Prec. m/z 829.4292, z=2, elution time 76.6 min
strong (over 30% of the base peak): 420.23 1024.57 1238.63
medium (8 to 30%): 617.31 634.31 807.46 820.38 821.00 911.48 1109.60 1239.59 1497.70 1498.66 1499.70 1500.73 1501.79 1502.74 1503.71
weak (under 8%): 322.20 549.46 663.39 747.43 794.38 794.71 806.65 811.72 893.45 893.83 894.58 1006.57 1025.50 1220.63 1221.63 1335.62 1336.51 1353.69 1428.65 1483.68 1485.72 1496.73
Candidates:
1. [TMTpro]-N[Deamidated]ENTFLPTNFR [very high, 99%]
Modifications: a TMTpro tag on the N-terminus and deamidation on N1
Elemental formula: C68[13C]7H113N17[15N]2O23
Intensity explained: 59%
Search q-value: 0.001
Protein: glycerophosphodiester phosphodiesterase (KY5_1352c, A0A291Q3N0)
Observed mass: 1656.844 Da
Peak identities: {"y2": 322.20, "y5": 634.31, "y9": 1109.60, "y10": 1238.63, "b1": 420.23, "b2": 549.46, "b3": 663.39, "b5": 911.48, "b6": 1024.57, "b10": 1483.68, "y5-NH3": 617.31, "y10-H2O": 1220.63, "y10-NH3": 1221.63, "b5-H2O": 893.45, "b6-H2O": 1006.57, "p-H2O^2": 820.38, "b6 iso1": 1025.50, "y10 iso1": 1239.59}

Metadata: In terms of species, the sample is from Streptomyces formicae. The sample was digested using trypsin. The spectra come from Orbitrap Eclipse, and fragmentation was by CID. MS2 resolution: low (0.5 m/z tolerance).